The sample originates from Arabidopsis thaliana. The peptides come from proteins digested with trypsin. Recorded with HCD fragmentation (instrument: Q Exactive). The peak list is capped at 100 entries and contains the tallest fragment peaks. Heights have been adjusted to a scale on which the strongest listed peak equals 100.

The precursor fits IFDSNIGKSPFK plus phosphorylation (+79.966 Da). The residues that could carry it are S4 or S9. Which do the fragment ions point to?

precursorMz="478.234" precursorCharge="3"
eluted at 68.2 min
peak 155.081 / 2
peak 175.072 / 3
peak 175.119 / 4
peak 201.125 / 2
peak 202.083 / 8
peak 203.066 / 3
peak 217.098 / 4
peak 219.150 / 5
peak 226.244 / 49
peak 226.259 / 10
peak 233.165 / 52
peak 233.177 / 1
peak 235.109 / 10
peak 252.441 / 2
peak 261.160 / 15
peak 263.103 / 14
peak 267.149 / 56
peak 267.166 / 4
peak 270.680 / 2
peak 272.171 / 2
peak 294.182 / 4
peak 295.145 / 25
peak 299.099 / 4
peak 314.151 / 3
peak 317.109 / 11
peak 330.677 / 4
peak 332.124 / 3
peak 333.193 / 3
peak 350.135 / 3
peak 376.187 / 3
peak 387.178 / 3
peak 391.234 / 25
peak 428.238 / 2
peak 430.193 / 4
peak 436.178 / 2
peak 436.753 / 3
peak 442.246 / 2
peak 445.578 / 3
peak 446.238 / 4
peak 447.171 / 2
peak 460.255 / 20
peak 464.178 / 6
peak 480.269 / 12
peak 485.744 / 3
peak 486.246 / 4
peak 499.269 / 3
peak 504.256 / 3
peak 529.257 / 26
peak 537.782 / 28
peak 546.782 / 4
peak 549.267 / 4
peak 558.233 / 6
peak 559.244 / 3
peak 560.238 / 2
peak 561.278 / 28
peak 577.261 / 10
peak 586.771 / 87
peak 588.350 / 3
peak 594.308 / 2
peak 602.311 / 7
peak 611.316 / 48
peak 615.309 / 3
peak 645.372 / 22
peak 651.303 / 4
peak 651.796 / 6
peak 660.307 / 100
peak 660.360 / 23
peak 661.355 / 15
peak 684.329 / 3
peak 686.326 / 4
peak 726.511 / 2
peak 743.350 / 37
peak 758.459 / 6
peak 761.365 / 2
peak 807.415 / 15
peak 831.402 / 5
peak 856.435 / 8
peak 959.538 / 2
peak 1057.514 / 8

When tested against b5 at 577.261, y6 at 743.350 and y7 at 856.435, the placement at S9 holds and the placement at S4 does not. IFDSNIGKS[Phospho]PFK, with S9 as the site.

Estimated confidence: very strong, 99%
Assigned peaks: 660.307 = y11²⁺; 586.771 = y10²⁺; 233.165 = a2; 611.316 = y11-H3PO4²⁺; 743.350 = y6; 537.782 = y10-H3PO4²⁺; 529.257 = y9²⁺; 391.234 = y3; 645.372 = y6-H3PO4; 460.255 = y4-H3PO4; 261.160 = b2; 263.103 = internal-FD; 480.269 = y9-H3PO4²⁺; 317.109 = internal-DSN; 577.261 = b5; 235.109 = internal-FD-CO; 202.083 = internal-SN; 856.435 = y7; 1057.514 = y9; 558.233 = y4; 464.178 = internal-FDSN; 758.459 = y7-H3PO4; 651.796 = y11-NH3²⁺; 294.182 = y2; 549.267 = a5; 651.303 = y11-H2O²⁺; 430.193 = internal-DSNI; 486.246 = y8²⁺ M+1; 686.326 = y5; 299.099 = internal-DSN-H2O; 350.135 = internal-FDS; 445.578 = parent-H3PO4³⁺; 485.744 = y8²⁺; 175.072 = internal-DS-CO; 588.350 = y5-H3PO4; 376.187 = b3; 436.753 = y8-H3PO4²⁺; 332.124 = internal-FDS-H2O; 203.066 = internal-DS; 560.238 = b5-NH3; 959.538 = y9-H3PO4